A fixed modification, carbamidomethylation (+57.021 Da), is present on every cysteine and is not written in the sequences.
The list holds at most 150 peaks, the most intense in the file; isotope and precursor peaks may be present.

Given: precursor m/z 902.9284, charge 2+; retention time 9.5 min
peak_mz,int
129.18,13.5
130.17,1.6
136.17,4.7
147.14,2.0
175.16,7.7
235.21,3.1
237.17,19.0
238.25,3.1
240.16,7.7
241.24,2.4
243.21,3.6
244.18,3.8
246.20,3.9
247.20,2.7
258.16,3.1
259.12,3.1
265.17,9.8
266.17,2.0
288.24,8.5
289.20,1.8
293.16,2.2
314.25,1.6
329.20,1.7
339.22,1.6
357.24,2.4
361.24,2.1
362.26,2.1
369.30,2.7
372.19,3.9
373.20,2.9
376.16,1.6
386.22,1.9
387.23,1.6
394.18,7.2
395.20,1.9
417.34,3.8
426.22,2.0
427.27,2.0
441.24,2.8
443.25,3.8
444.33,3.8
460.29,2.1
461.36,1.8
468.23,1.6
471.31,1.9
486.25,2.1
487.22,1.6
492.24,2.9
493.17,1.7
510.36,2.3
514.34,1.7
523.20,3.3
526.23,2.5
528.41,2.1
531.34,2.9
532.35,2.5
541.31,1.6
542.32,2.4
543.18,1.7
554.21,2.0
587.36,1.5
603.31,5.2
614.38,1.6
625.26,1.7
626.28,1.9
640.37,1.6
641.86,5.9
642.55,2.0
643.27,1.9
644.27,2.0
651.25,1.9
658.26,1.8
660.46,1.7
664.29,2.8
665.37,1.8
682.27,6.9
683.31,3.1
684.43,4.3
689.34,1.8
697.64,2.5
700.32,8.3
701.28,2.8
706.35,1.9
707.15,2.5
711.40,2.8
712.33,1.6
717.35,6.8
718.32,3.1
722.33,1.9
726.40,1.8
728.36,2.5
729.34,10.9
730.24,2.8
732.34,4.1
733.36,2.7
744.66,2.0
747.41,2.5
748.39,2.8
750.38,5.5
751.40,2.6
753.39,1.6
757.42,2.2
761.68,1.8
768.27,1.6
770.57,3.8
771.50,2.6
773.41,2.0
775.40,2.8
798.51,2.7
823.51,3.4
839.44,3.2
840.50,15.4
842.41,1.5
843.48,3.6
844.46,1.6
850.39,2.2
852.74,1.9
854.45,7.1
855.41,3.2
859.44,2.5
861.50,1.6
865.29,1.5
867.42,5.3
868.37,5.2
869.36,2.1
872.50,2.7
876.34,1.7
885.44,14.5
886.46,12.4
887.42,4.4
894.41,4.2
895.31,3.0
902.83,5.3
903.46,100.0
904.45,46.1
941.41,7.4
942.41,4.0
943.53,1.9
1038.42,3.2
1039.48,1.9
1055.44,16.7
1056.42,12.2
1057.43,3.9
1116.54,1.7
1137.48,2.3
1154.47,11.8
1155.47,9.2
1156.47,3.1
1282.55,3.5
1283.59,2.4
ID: TYEEKVNSHNGEELR, 99%
Molecular formula: C75H117N23O29
Error: +1.9 ppm
Backbone bonds with an ion: 12 of 14
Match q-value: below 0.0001
From protein: Phosphoribosylformylglycinamidine synthase (purL, Q8XA46)
Species: Escherichia coli
Observed mass: 1803.842 Da
Residues whose order the peaks leave open: T1-Y2, G11-E12
Peaks accounted for: 237.17: a(2), 1055.44: y(9), 1056.42: y(9) iso1, 1154.47: y(10), 265.17: b(2), 1155.47: y(10) iso1, 288.24: y(2), 700.32: y(6)-NH3, 175.16: y(1), 941.41: y(8), 394.18: b(3), 854.45: y(7), 717.35: y(6), 641.86: y(11)++, 750.38: b(6), 603.31: y(5), 136.17: immonium Y, 732.34: b(6)-H2O, 942.41: y(8) iso1, 417.34: y(3), 523.20: b(4), 855.41: y(7) iso1, 718.32: y(6) iso1, 701.28: y(6)-NH3 iso1, 751.40: b(6) iso1, 395.20: b(3) iso1, 651.25: b(5), 376.16: b(3)-H2O

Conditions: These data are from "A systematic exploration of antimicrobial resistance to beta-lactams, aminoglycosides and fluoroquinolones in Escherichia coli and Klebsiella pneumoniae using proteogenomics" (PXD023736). Species sampled: Escherichia coli. Sample conditions: material: cell pellet; medium: Mueller-Hinton II broth; time: overnight culture. Digest: trypsin. Precursors were fragmented using HCD; instrument: Orbitrap Fusion Lumos. Fragment masses are of low resolution, good to about 0.5 m/z.